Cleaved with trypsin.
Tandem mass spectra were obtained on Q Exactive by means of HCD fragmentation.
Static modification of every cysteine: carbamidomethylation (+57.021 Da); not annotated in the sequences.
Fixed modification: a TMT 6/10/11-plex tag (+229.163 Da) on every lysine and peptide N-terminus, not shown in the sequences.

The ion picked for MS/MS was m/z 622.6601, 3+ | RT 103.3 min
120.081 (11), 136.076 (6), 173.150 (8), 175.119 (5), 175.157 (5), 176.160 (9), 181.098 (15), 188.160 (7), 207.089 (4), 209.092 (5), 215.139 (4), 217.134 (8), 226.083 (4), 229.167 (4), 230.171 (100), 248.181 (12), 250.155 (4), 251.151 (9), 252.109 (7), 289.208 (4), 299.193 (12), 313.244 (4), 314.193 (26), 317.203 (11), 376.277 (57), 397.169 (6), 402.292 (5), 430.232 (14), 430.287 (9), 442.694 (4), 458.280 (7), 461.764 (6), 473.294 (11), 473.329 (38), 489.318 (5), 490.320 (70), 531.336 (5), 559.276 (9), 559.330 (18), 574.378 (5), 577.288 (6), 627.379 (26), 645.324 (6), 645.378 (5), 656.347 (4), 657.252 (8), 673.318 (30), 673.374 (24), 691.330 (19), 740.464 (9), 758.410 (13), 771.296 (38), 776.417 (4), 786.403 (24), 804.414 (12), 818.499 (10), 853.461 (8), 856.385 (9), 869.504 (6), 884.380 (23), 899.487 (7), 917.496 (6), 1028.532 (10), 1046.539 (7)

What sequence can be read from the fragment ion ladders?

Precursor neutral mass is 1864.958 Da (m/z 622.6601, charge state 3+).

y series, C-terminal residue first, counted from water plus a proton (19.018):
y1 376.277: +357.259 = K(+229.16)
y2 490.320: +114.043 = N
y3 627.379: +137.059 = H
y4 740.464: +113.085 = L/I
y5 869.504: +129.040 = E
Last y -> MH+ (whole peptide): 996.46 = an open gap

The b ladder begins at 1.007 (a proton) and is read from the N-terminus:
b1 397.169: +396.162 = S(+79.97) with the terminal +229.16
b3 657.252: +260.083 = a gap, perhaps E + M
b4 771.296: +114.044 = N
b5 884.380: +113.084 = L/I

The complement of y 869.504 lies 113.09 from b 884.380: L/I

That gives S[Phospho]<gap 260.083>NLLELHNK; these steps do not settle the rest. I and L are not distinguished.

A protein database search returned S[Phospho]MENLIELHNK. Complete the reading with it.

ME weighs 260.083, for the gap of 260.083.
Peptide mass: 1864.952 Da (calculated).

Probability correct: 0.99
Annotated peaks: 230.171 -> cleaved tag, 251.151 -> int. LH, 252.109 -> int. HN, 314.193 -> y3++, 376.277 -> y1, 397.169 -> b1, 430.232 -> b2-H3PO4, 473.294 -> y2-NH3, 490.320 -> y2, 559.276 -> b3-H3PO4, 627.379 -> y3, 657.252 -> b3, 673.318 -> b4-H3PO4, 740.464 -> y4, 771.296 -> b4, 786.403 -> b5-H3PO4, 856.385 -> a5, 869.504 -> y5, 884.380 -> b5, 899.487 -> b6-H3PO4, 1028.532 -> b7-H3PO4